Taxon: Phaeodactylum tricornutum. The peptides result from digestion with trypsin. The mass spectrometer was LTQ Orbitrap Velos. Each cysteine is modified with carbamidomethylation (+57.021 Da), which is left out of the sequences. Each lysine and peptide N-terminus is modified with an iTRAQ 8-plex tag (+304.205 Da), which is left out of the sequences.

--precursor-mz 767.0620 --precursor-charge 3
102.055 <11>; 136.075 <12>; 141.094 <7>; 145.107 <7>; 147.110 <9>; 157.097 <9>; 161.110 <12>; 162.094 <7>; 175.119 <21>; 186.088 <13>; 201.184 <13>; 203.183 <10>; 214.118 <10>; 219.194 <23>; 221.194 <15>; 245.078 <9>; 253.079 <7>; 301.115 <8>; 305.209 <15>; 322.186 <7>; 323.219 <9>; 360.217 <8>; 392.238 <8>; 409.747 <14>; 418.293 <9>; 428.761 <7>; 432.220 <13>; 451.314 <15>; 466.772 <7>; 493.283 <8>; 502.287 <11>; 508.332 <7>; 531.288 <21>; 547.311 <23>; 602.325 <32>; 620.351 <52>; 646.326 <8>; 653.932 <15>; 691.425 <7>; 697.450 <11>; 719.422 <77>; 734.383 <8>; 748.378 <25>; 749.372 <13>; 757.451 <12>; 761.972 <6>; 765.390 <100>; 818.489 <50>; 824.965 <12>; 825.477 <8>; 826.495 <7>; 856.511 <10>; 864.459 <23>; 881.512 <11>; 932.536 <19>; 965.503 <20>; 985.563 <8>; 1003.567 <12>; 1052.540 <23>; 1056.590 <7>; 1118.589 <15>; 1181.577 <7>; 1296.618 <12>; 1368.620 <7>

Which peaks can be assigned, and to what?
y(1) +R = 175.119, y(3) +QE = 432.220, y(4) +V = 531.288, y(5) +A = 602.325, y(6) +Y = 765.390, y(7) +V = 864.459, y(8) +T = 965.503, y(9) +S = 1052.540, y(10) +E = 1181.577, y(11) +D = 1296.618, b(1) +S = 392.238, b(3) +LD = 620.351, b(4) +V = 719.422, b(5) +V = 818.489, b(6) +N = 932.536, b(7) +A = 1003.567, b(8) +D = 1118.589, b(7)-18 = 985.563, a(4) = 691.425, NA internal = 186.088, VN internal = 214.118, DE internal = 245.078, NAD internal = 301.115, immonium E = 102.055, immonium Y = 136.075

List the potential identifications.
SLDVVNADESTVYAVQER
How sure: 0.99

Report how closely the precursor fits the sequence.
Computed m/z 767.0622, giving -0.2 ppm error.

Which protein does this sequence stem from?
Phospholipid scramblase (PTTT1_LOCUS17920, A0A8J9X342), residues 75 to 92.

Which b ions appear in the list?
b1, b3, b4, b5, b6, b7 and b8.